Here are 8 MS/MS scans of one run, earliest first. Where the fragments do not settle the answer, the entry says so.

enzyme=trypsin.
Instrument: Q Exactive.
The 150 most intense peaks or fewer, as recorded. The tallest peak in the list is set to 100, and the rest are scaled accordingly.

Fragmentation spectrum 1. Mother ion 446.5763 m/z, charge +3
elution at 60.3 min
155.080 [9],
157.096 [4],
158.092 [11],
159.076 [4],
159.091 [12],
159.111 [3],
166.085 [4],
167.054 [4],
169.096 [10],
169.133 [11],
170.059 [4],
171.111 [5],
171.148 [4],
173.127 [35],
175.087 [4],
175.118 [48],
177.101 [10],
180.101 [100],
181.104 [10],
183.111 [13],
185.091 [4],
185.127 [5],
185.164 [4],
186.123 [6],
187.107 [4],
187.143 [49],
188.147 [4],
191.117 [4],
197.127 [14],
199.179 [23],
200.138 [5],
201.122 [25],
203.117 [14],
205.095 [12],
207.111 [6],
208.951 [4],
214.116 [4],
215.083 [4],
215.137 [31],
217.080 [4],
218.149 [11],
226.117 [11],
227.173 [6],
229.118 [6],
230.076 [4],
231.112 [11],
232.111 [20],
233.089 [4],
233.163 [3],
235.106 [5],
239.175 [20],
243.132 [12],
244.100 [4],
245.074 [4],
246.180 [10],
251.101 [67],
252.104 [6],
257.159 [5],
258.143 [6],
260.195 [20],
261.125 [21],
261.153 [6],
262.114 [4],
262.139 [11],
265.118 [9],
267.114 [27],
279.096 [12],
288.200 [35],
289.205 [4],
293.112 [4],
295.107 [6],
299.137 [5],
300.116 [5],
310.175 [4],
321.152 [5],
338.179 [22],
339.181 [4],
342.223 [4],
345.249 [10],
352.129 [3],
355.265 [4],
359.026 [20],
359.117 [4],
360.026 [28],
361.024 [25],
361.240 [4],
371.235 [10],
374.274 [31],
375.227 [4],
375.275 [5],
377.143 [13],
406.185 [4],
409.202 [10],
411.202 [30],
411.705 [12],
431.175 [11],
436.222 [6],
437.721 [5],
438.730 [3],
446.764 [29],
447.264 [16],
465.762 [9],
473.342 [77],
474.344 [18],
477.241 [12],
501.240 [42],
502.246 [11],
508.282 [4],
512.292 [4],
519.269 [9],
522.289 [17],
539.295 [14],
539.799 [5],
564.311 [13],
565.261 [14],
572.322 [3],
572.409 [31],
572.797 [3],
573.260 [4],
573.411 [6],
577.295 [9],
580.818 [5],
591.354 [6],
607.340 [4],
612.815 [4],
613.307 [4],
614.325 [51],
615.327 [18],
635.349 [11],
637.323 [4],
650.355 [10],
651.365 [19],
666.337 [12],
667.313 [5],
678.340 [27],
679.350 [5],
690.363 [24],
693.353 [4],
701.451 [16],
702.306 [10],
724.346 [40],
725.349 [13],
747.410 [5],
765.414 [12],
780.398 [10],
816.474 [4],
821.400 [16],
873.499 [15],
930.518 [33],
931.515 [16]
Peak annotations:
* 218.149 = y2 +AK
* 473.342 = y4 +LK(me)
* 572.409 = y5 +V
* 701.451 = y6 +E
* 816.474 = y7 +D
* 873.499 = y8 +G
* 930.518 = y9 +G
* 465.762 = y9 2+
* 539.295 = y10 2+ +F
* 612.815 = y11 2+ +M(ox)
* 261.125 = b2 +IM(ox)
* 200.138 = y2-H2O
* 201.122 = y2-NH3
* 342.223 = y6-H2O 2+
* 580.818 = y11-CH4SO 2+
* 197.127 = b2-CH4SO
* 573.260 = b6-CH4SO
* 702.306 = b7-CH4SO
* 474.344 = y4 isotope
* 539.799 = y10 2+ isotope
* 573.411 = y5 isotope
* 931.515 = y9 isotope
Putative IDs:
  IM(ox)FGGDEVLK(me)AK - very likely, 85%
  another sequence or form - long shot, 15%
Matched intensity: 18% | Bond coverage: 9 of 11 | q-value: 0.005 | Neutral mass: 1336.707 Da

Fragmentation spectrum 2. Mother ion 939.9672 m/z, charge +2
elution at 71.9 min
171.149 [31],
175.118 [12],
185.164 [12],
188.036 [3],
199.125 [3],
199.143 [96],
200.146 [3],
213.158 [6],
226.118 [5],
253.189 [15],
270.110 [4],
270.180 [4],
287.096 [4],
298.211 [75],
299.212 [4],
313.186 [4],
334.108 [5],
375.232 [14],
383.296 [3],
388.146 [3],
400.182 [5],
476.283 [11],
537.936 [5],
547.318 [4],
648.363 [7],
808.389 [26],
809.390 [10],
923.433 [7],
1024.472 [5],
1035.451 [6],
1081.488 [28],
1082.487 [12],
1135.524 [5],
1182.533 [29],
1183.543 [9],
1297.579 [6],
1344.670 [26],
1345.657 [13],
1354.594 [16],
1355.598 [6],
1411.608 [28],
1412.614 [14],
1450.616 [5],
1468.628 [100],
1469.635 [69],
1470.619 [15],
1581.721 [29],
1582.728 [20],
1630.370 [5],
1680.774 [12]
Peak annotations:
* 375.232 = y3 +SVR(me)
* 476.283 = y4 +T
* 547.318 = y5 +A
* 648.363 = y6 +T
* 808.389 = y7 +C(cam)
* 923.433 = y8 +D
* 1024.472 = y9 +T
* 1081.488 = y10 +G
* 1182.533 = y11 +T
* 1297.579 = y12 +D
* 1354.594 = y13 +G
* 1411.608 = y14 +G
* 1468.628 = y15 +G
* 1581.721 = y16 +I
* 1680.774 = y17 +V
* 199.143 = b2 +VV
* 298.211 = b3 +V
* 1450.616 = y15-H2O
* 171.149 = a2
* 185.164 = internal VI-CO
* 213.158 = internal VI
* 270.180 = internal VIG
* 287.096 = internal GGGD
* 200.146 = b2 isotope
* 299.212 = b3 isotope
* 809.390 = y7 isotope
* 1082.487 = y10 isotope
* 1183.543 = y11 isotope
* 1355.598 = y13 isotope
* 1412.614 = y14 isotope
* 1469.635 = y15 isotope
* 1582.728 = y16 isotope
Putative IDs:
  VVVIGGGDTGTDC(cam)TATSVR(me) - toss-up, 40%
  another sequence or form - toss-up, 60%
Neutral mass: 1877.920 Da

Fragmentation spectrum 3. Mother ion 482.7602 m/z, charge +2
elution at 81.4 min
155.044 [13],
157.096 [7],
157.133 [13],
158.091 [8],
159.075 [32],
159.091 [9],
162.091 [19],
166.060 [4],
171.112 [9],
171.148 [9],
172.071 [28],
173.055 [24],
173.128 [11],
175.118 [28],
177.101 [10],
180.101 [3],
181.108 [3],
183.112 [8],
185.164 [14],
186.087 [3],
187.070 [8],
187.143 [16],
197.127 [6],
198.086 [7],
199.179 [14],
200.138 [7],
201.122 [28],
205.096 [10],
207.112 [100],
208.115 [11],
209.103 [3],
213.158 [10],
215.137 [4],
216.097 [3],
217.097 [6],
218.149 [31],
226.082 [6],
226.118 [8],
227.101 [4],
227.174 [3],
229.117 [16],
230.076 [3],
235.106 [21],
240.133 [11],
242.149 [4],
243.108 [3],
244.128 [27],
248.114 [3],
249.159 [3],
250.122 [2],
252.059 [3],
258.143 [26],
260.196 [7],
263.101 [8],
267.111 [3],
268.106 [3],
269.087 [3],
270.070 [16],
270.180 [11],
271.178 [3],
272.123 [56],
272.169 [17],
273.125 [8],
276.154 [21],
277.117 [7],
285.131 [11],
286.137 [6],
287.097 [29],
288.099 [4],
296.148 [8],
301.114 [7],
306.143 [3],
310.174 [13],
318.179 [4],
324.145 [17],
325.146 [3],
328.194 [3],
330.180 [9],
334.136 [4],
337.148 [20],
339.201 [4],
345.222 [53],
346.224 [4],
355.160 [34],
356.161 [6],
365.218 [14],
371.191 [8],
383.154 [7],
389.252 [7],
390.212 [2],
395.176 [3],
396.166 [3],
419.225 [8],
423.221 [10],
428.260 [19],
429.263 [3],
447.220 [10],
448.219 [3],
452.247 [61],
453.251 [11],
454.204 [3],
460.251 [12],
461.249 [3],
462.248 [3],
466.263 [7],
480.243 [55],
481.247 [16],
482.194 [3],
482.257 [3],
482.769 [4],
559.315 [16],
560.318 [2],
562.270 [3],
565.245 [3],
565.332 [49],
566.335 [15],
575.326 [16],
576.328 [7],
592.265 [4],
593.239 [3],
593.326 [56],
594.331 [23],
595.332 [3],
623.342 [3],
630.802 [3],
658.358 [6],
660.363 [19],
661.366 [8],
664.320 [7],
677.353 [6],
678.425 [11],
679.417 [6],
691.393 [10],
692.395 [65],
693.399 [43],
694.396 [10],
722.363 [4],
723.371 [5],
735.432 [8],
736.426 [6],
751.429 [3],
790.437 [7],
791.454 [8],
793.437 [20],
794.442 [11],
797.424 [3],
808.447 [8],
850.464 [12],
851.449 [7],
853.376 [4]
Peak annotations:
* 276.154 = y2 +EK
* 423.221 = y3 +F
* 480.243 = y4 +G
* 593.326 = y5 +L
* 692.395 = y6 +V
* 173.055 = b2 +DG
* 272.123 = b3 +V
* 371.191 = b4 +V
* 258.143 = y2-H2O
* 155.044 = b2-H2O
* 466.263 = b5-H2O
* 244.128 = a3
* 482.257 = precursor 2+
* 270.180 = internal VLG
* 318.179 = internal LGF
* 334.136 = internal GFE
* 447.220 = internal LGFE
* 273.125 = b3 isotope
* 448.219 = internal LGFE isotope
* 481.247 = y4 isotope
* 594.331 = y5 isotope
* 595.332 = y5 2nd isotope
* 693.399 = y6 isotope
Putative IDs:
  DGVVLGFEK isolated at M+1 - near certain, 99%
Matched intensity: 27% | Bond coverage: 6 of 8 | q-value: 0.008 | Neutral mass: 963.506 Da (M+1 peak)

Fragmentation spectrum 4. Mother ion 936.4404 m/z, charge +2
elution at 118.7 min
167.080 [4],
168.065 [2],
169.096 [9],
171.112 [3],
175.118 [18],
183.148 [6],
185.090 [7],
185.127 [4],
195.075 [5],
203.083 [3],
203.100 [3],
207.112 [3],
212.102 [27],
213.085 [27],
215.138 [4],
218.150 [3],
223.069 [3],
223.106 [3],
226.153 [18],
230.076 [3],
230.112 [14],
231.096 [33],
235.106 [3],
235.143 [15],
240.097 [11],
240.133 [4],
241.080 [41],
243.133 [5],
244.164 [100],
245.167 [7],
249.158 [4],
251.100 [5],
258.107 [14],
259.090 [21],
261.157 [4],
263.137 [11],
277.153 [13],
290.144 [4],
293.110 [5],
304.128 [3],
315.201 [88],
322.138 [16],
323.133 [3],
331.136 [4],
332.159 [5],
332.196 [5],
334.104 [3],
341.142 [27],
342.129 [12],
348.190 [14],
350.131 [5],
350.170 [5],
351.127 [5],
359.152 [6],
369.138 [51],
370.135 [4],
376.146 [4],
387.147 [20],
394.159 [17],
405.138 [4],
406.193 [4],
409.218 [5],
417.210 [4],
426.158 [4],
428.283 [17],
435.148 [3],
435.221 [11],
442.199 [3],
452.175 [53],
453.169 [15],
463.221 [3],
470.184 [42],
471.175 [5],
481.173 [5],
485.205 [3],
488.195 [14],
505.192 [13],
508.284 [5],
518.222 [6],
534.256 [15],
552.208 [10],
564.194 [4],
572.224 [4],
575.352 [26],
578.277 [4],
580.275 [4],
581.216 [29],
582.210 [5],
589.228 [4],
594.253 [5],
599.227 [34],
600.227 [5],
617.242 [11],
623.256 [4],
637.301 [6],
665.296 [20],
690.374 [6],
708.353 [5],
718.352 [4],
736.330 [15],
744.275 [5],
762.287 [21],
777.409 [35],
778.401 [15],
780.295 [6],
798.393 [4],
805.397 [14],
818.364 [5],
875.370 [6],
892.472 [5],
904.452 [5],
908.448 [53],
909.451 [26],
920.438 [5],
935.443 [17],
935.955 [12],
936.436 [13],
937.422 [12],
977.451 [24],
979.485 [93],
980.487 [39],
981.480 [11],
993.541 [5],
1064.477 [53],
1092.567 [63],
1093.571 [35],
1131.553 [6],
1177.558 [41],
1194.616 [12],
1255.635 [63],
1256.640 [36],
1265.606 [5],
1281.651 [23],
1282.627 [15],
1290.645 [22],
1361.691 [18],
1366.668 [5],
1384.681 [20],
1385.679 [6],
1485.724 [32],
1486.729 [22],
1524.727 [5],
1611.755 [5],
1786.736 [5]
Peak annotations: none made
Putative IDs: no peptide assigned
Neutral mass: 1870.866 Da

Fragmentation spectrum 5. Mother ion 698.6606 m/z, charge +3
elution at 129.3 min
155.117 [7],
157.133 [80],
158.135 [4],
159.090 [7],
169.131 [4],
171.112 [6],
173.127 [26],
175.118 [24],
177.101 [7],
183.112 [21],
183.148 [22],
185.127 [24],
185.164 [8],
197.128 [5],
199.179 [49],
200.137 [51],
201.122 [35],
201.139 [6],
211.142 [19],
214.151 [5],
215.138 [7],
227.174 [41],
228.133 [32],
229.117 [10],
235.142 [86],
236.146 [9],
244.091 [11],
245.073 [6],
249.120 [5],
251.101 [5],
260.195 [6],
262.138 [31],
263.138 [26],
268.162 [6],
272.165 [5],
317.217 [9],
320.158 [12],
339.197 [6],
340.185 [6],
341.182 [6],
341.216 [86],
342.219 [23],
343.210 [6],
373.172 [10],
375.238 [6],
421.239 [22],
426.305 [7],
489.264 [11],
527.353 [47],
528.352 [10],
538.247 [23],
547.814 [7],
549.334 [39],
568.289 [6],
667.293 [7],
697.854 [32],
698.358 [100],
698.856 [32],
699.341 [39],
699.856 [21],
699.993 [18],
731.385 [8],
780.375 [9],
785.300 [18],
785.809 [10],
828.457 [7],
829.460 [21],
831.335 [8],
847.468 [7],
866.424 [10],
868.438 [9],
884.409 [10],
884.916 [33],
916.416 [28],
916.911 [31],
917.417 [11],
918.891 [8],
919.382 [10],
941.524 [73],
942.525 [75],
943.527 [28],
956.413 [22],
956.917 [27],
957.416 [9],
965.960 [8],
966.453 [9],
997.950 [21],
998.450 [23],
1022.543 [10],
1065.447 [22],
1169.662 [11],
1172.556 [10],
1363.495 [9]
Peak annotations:
* 262.138 = y2 +DK
* 538.247 = y4 +FE
* 667.293 = y5 +E
* 780.375 = y6 +L
* 916.416 = y16 2+
* 997.950 = y17 2+ +Y
* 263.138 = b2 +VY
* 320.158 = b3 +G
* 373.172 = y3-H2O
* 235.142 = a2
* 236.146 = a2 isotope
* 916.911 = y16 2+ isotope
* 917.417 = y16 2+ 2nd isotope
* 998.450 = y17 2+ isotope
Putative IDs:
  VYGLDQVM(ox)AGELLEFEDK, carrying a sodium ion in place of a proton (+21.982 Da) at an undetermined site - toss-up, 40%
  another sequence or form - toss-up, 60%
Neutral mass: 2092.960 Da

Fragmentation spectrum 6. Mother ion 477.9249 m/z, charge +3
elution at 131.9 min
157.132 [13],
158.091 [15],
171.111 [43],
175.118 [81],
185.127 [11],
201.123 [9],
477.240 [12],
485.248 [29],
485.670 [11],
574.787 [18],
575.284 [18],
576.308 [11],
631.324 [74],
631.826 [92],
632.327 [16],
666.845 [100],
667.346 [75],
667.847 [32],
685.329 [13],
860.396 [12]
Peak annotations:
* 175.118 = y1 +R
* 485.248 = y3 +YF
* 574.787 = y10 2+
* 631.324 = y11 2+ +L
* 666.845 = y12 2+ +A
* 171.111 = b2 +VA
* 158.091 = y1-NH3
* 860.396 = y7-NH3
* 157.132 = internal AL-CO
* 185.127 = internal AL
* 575.284 = y10 2+ isotope
* 631.826 = y11 2+ isotope
* 632.327 = y11 2+ 2nd isotope
* 667.346 = y12 2+ isotope
* 667.847 = y12 2+ 2nd isotope
Putative IDs:
  VALTGLAVAEYFR with a sodium ion in place of a proton (+21.982 Da); the site is not settled - toss-up, 40%
  another sequence or form - toss-up, 60%
Neutral mass: 1430.753 Da

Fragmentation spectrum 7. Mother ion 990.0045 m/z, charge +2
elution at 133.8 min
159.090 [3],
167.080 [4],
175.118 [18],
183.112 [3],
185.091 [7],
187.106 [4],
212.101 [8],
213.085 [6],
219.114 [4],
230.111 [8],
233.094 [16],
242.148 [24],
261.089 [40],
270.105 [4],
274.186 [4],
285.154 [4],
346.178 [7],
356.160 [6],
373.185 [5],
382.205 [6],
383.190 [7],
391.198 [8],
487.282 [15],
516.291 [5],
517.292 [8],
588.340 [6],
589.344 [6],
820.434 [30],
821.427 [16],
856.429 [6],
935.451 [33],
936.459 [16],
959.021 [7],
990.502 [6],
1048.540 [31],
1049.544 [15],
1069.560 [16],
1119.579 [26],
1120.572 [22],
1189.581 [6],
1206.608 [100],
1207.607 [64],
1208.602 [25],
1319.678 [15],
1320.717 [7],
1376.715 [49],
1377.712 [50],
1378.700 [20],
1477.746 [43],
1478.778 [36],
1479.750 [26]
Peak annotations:
* 175.118 = y1 +R
* 1119.579 = y10
* 1206.608 = y11 +S
* 1319.678 = y12 +I
* 1376.715 = y13 +G
* 1477.746 = y14 +T
* 261.089 = b2 +EM
* 1189.581 = b11
* 356.160 = b3-H2O
* 233.094 = a2
* 346.178 = a3
* 212.101 = internal QT-H2O
* 230.111 = internal QT
* 242.148 = internal IQ
* 1207.607 = y11 isotope
* 1208.602 = y11 2nd isotope
* 1377.712 = y13 isotope
Putative IDs:
  EMIQTGISTIDVMNSIAR - very likely, 90%
Matched intensity: 56% | Bond coverage: 8 of 17 | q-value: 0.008 | Neutral mass: 1977.994 Da

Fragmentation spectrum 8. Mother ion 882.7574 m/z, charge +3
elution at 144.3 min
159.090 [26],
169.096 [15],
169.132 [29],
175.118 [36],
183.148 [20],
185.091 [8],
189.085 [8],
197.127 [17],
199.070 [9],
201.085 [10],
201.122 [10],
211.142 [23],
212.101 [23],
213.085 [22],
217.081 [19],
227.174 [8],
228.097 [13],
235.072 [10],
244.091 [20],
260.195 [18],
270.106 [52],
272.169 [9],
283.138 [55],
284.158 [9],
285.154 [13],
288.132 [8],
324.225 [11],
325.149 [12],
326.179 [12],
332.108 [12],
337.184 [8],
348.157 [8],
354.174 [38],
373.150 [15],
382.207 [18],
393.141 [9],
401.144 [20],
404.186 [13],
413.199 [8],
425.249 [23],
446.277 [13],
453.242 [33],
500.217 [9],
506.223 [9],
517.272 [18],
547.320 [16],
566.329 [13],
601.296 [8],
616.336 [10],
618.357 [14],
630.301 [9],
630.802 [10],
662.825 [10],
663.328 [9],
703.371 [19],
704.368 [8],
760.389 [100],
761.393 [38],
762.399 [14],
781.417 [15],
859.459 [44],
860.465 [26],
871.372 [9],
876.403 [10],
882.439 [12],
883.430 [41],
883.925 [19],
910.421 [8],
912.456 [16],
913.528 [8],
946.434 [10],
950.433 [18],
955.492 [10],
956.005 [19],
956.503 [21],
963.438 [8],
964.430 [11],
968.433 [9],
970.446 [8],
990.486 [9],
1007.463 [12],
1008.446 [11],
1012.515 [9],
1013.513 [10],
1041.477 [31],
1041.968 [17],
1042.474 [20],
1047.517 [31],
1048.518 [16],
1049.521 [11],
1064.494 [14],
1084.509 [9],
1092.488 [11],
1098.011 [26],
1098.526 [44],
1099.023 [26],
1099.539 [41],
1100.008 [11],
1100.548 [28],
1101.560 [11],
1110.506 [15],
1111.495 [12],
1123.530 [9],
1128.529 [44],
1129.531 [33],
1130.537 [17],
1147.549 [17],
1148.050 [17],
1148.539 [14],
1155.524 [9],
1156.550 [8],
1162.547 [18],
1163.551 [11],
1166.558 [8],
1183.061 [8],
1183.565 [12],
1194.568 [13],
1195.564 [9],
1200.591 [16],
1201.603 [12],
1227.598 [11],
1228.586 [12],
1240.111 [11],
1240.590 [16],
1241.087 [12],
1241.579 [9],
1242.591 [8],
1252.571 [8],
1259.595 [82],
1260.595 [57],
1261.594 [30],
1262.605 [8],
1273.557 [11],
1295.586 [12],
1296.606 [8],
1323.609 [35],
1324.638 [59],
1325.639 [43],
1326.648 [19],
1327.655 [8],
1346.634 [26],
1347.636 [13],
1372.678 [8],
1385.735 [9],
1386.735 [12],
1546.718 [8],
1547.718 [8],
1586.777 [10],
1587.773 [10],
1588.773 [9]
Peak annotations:
* 175.118 = y1 +R
* 404.186 = y3 +ND
* 517.272 = y4 +L
* 616.336 = y5 +V
* 703.371 = y6 +S
* 760.389 = y7 +G
* 859.459 = y8 +V
* 990.486 = y9 +M
* 1047.517 = y10 +G
* 1162.547 = y11 +D
* 1259.595 = y12 +P
* 630.301 = y12 2+
* 1372.678 = y13 +L
* 963.438 = b10
* 1110.506 = b11 +F
* 1273.557 = b12 +Y
* 1092.488 = b11-H2O
* 876.403 = precursor-H2O 3+
* 270.106 = internal PDG
* 401.144 = internal PDGM
* 500.217 = internal PDGMV
* 630.802 = y12 2+ isotope
* 704.368 = y6 isotope
* 761.393 = y7 isotope
* 762.399 = y7 2nd isotope
* 860.465 = y8 isotope
* 1048.518 = y10 isotope
* 1049.521 = y10 2nd isotope
* 1163.551 = y11 isotope
* 1260.595 = y12 isotope
* 1261.594 = y12 2nd isotope
* 1262.605 = y12 3rd isotope
Putative IDs:
  AALDTGAFDTFYLPDGMVGSVLNDR isolated at M+1 - near certain, 99%
Matched intensity: 29% | Bond coverage: 14 of 24 | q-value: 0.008 | Neutral mass: 2645.250 Da (M+1 peak)